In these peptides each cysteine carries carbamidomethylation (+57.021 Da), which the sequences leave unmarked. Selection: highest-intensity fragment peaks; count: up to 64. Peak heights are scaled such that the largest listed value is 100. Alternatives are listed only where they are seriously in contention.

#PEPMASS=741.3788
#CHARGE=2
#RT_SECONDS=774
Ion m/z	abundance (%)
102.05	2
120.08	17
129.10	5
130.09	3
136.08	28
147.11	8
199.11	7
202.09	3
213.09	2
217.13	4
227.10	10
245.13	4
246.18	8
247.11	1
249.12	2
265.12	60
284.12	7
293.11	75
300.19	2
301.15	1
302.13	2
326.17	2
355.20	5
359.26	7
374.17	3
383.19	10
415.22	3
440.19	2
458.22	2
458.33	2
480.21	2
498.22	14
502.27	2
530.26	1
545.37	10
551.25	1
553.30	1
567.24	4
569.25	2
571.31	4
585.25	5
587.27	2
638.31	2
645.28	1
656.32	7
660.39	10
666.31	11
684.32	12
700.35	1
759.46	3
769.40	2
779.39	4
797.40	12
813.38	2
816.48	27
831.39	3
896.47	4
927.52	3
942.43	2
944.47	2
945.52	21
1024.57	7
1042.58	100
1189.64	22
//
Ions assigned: 147.11 (y1), 246.18 (y2), 359.26 (y3), 458.33 (y4), 545.37 (y5), 660.39 (y6), 759.46 (y7), 816.48 (y8), 945.52 (y9), 1042.58 (y10), 1189.64 (y11), 293.11 (b2), 129.10 (y1-H2O), 130.09 (y1-NH3), 927.52 (y9-H2O), 1024.57 (y10-H2O), 265.12 (a2), 199.11 (internal PE-CO), 217.13 (internal FP-CO), 227.10 (internal PE), 245.13 (internal FP), 284.12 (internal PEG), 300.19 (internal SVI), 302.13 (internal VDS), 374.17 (internal EFP), 383.19 (internal PEGV), 415.22 (internal DSVI), 498.22 (internal PEGVD), 585.25 (internal PEGVDS), 102.05 (Imm-E), 120.08 (Imm-F), 136.08 (Imm-Y)
Best match: YEFPEGVDSVIVK 0.99
Formula: C69H104N14O22; Calculated mass: 1480.7450 Da; Matched intensity: 83%; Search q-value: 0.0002; Observed mass: 1480.743 Da; Order not shown by the fragments: Y1-E2

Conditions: The digestion used trypsin. Instrument for these spectra: Orbitrap Fusion Lumos.